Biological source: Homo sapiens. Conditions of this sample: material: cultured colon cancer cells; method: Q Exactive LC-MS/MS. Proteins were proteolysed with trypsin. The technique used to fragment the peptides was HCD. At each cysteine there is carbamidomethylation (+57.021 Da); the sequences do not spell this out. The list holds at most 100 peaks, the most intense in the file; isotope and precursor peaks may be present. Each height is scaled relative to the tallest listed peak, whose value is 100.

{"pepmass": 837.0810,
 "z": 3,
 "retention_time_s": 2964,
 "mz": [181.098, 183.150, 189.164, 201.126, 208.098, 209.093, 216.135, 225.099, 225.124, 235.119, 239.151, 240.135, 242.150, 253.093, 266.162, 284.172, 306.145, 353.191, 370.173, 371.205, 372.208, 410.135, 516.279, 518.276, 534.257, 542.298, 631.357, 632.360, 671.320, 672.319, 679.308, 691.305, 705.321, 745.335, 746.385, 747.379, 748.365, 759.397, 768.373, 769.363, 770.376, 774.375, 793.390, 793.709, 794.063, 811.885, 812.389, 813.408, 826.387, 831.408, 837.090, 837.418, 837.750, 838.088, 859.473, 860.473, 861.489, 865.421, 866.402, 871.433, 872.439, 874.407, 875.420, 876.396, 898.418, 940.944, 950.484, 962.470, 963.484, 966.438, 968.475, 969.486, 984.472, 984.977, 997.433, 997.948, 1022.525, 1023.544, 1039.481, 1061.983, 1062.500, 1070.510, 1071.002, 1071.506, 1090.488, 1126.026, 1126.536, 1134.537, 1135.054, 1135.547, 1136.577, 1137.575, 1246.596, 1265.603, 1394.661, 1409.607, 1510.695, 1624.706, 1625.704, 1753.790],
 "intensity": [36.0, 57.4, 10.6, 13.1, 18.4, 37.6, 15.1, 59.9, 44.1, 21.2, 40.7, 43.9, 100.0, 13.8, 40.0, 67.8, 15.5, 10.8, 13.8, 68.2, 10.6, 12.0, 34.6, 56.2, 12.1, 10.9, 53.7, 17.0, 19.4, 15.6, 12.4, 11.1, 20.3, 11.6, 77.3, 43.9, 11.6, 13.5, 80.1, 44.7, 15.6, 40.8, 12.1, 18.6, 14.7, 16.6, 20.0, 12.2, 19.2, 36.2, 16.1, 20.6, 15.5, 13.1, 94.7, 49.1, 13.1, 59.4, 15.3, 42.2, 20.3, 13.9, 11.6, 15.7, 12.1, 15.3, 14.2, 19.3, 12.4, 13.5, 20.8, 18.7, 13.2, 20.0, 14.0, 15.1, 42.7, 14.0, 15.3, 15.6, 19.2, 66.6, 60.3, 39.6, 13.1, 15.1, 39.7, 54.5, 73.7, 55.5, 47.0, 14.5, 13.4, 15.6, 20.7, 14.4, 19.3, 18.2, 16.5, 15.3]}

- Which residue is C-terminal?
  K = lysine.

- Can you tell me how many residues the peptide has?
  21 amino acid residues.

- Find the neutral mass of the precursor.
  M = (m/z − 1.00728) × 3 = 2508.221 Da.

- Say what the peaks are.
  225.12 b(2)-NH3
242.15 b(2)
266.16 y(2)-H2O
284.17 y(2)
353.19 y(3)-H2O
371.21 y(3)
372.21 y(3) M+1
518.28 y(4)
542.30 b(5)
631.36 y(5)
632.36 y(5) M+1
746.39 y(6)
831.41 p-NH3(3+)
859.47 y(7)
860.47 y(7) M+1
940.94 y(15)(2+)
984.47 y(16)(2+)
984.98 y(16)(2+) M+1
1022.53 y(8)
1061.98 y(18)-NH3(2+)
1070.51 y(18)(2+)
1071.00 y(18)(2+) M+1
1071.51 y(18)(2+) M+2
1126.03 y(19)-NH3(2+)
1126.54 y(19)-NH3(2+) M+1
1134.54 y(19)(2+)
1136.58 y(9)
1137.58 y(9) M+1
1265.60 y(10)
1394.66 y(11)
1624.71 y(13)
1625.70 y(13) M+1

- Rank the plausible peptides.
  IQKGDSKKDDEENYLDLFSHK
Confidence: secure
Competing matches: nothing close

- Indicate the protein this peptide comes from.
  KH domain-containing, RNA-binding, signal transduction-associated protein 1 (KHDRBS1, Q07666), residues 132 to 152.

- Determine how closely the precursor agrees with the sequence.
  The theoretical m/z is 837.0784, which gives an error of +3.2 ppm.

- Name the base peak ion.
  m/z 242.150 represents b(2), namely the first 2 residues (IQ), charge 1+.

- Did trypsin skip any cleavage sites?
  3 skipped, after K3, K7 and K8.